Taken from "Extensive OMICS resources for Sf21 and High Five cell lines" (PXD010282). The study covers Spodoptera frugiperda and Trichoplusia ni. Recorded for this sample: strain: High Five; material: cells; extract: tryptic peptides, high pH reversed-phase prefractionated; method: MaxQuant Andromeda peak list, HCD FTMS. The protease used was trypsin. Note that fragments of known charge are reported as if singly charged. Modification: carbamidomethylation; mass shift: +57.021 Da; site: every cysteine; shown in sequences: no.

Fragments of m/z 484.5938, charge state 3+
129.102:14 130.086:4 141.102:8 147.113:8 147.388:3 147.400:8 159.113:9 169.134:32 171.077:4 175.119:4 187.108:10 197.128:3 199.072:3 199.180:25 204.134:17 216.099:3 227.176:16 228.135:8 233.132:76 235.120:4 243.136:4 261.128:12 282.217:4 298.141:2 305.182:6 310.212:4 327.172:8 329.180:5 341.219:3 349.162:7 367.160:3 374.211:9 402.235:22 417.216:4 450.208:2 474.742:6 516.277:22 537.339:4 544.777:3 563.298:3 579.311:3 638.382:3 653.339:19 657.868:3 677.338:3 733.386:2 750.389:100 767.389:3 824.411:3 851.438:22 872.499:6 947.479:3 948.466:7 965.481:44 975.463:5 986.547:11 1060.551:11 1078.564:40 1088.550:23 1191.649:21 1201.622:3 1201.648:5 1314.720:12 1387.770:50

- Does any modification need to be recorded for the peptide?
  Yes, this peptide has oxidation on M1.

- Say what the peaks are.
  147.113 -> y1, 204.134 -> y2, 305.182 -> y3, 402.235 -> y4, 516.277 -> y5, 653.339 -> y6, 327.172 -> y6^2+, 750.389 -> y7, 851.438 -> y8, 965.481 -> y9, 1078.564 -> y10, 1191.649 -> y11, 261.128 -> b2, 374.211 -> b3, 129.102 -> y1-H2O, 130.086 -> y1-NH3, 187.108 -> y2-NH3, 417.216 -> y8-H2O^2+, 1060.551 -> y10-H2O, 197.128 -> b2-CH4SO, 310.212 -> b3-CH4SO, 537.339 -> b5-CH4SO, 872.499 -> b8-CH4SO, 986.547 -> b9-CH4SO, 233.132 -> a2, 199.180 -> int. II-CO, 216.099 -> int. NT, 227.176 -> int. II, 228.135 -> int. LN, 235.120 -> int. PH, 329.180 -> int. LNT, 341.219 -> int. ILN, 349.162 -> int. PHN, 450.208 -> int. NTPH

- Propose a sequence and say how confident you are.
  M(+15.99)IILNTPHNPTGK, 0.99

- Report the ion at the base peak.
  It is y7 at m/z 750.389: the last 7 residues (PHNPTGK), charge 1+.

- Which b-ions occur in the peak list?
  b2 and b3.